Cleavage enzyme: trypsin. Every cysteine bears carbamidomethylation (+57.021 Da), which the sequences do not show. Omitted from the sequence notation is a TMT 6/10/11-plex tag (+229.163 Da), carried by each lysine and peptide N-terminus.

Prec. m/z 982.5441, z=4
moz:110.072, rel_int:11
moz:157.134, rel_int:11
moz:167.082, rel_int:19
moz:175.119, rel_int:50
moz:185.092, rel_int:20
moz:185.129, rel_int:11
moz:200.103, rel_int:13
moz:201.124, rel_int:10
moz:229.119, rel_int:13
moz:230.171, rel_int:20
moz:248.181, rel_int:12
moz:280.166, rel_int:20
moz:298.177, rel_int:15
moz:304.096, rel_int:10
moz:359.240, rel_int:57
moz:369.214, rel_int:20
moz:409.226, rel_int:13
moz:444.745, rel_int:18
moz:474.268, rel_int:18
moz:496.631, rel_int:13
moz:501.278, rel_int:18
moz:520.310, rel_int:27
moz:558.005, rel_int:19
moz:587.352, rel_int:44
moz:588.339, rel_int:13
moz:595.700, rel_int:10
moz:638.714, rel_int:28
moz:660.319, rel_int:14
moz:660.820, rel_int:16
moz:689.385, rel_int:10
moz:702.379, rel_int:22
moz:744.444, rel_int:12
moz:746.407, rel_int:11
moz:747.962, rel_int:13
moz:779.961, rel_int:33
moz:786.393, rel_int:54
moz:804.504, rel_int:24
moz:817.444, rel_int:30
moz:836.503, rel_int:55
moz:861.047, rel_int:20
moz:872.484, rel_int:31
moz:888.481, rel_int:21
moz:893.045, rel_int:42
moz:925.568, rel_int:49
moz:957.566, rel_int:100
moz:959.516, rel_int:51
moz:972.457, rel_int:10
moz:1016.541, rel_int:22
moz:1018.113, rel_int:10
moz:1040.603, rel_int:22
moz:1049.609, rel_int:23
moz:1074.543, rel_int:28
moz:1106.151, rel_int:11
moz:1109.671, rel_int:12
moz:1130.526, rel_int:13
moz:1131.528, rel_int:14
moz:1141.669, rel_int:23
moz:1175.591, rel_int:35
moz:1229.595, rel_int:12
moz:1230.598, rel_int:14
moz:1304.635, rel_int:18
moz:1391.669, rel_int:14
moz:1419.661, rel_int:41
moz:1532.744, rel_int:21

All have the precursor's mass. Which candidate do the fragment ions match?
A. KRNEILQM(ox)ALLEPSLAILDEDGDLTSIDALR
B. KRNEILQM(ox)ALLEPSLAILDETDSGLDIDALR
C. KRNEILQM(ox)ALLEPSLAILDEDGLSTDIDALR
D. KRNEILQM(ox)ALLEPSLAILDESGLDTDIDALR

Answer: B

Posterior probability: 0.99
Ions assigned:
- AL-CO internal, 157.134
- PS-H2O internal, 167.082
- y1, 175.119
- PS internal, 185.092
- AL internal, 185.129
- SL internal, 201.124
- LD internal, 229.119
- whole tag, 230.171
- PSL-H2O internal, 280.166
- PSL internal, 298.177
- y3, 359.240
- PSLA internal, 369.214
- y4, 474.268
- b8+++, 496.631
- b9+++, 520.310
- b10+++, 558.005
- y5, 587.352
- b11+++, 595.700
- b12+++, 638.714
- y6, 702.379
- b8++, 744.444
- b9++, 779.961
- b10++, 836.503
- y8, 872.484
- b11++, 893.045
- b12++, 957.566
- y9, 959.516
- b14-H2O++, 1040.603
- b14++, 1049.609
- y10, 1074.543
- b15++, 1106.151
- b16++, 1141.669
- y11, 1175.591
- y12, 1304.635
- y13, 1419.661
- y14, 1532.744